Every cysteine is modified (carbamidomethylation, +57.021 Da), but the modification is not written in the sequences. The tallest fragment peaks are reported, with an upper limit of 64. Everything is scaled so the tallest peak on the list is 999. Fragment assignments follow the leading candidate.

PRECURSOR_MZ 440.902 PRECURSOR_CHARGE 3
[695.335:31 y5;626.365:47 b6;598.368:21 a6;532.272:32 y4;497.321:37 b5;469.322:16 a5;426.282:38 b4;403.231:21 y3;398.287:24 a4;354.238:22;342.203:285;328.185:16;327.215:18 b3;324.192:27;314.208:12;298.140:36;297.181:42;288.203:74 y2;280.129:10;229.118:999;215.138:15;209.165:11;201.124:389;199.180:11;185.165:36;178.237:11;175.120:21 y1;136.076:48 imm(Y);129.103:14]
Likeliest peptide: RGLVAEYEDIR
Certainty: very high
PTMs: none
Elemental formula: C57H93N17O19
Theoretical neutral mass: 1319.6834 Da
From protein: Tyrosine-protein phosphatase non-receptor type 9 (LOC113503407, A0A7E5WK41)
Protein's organism: Trichoplusia ni
Residues the ladder does not order: R1-L3

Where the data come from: The study's record names Spodoptera frugiperda and Trichoplusia ni. The proteins were cleaved with trypsin. Where isotope peaks gave a fragment's charge, it was converted to its singly charged m/z.